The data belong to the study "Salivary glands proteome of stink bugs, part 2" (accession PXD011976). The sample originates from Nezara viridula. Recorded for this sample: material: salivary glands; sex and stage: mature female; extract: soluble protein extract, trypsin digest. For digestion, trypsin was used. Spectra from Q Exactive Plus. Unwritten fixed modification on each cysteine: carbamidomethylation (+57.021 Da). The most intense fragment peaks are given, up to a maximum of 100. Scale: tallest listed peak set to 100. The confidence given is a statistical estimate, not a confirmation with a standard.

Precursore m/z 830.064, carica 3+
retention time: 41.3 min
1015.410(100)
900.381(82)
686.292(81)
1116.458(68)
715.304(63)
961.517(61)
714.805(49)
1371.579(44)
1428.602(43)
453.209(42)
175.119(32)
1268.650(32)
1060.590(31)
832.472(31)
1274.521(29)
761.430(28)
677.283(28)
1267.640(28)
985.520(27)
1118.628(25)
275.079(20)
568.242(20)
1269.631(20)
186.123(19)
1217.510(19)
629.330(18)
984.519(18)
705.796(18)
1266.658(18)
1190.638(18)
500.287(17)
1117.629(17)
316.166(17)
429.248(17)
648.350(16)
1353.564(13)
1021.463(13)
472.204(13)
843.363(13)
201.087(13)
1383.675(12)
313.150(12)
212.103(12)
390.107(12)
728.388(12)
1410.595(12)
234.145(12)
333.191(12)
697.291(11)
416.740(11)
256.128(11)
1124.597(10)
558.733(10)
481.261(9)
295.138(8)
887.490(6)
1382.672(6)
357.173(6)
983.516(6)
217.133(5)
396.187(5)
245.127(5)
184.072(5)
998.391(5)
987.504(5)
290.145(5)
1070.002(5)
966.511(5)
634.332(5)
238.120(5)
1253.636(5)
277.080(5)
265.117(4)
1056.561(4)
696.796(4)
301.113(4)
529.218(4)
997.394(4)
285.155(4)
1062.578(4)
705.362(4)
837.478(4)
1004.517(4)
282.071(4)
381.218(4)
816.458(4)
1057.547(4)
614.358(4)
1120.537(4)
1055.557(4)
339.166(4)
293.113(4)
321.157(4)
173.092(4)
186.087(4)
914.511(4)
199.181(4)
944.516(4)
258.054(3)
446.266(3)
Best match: FGKPFALAEVGPGTTN(+0.98)GQFDYDR - 99%
Mods: deamidation on N16 | Explained intensity: 74% | Bond coverage: 18 of 22 | Stretches of unproven order: F1-K3, P4-A6
Explained peaks: {"AE-CO internal": 173.092, "y1+": 175.119, "GQ internal": 186.087, "GK internal": 186.123, "AE internal": 201.087, "GPG internal": 212.103, "PF-CO internal": 217.133, "PGT-H2O internal": 238.120, "PF internal": 245.127, "PGT internal": 256.128, "y2+": 290.145, "N(+0.98)GQ internal": 301.113, "GPGT internal": 313.150, "b3-NH3+": 316.166, "b3+": 333.191, "AEVG internal": 357.173, "b7++": 381.218, "b8++": 416.740, "PFAL internal": 429.248, "y3+": 453.209, "PGTTN(+0.98) internal": 472.204, "b9++": 481.261, "PFALA internal": 500.287, "y9++": 558.733, "y4+": 568.242, "PFALAE internal": 629.330, "b6+": 648.350, "y12-H2O++": 677.283, "y12++": 686.292, "y5-H2O+": 697.291, "y13-H2O++": 705.796, "y13++": 714.805, "y5+": 715.304, "b15-H2O++": 728.388, "b7+": 761.430, "b8+": 832.472, "y6+": 843.363, "y7+": 900.381, "b9+": 961.517, "y8-H2O+": 997.394, "y8-NH3+": 998.391, "y8+": 1015.410, "y19-NH3++": 1021.463, "b10+": 1060.590, "y9+": 1116.458, "y10+": 1217.510, "y11+": 1274.521, "y12-H2O+": 1353.564, "y12+": 1371.579, "y13-H2O+": 1410.595, "y13+": 1428.602}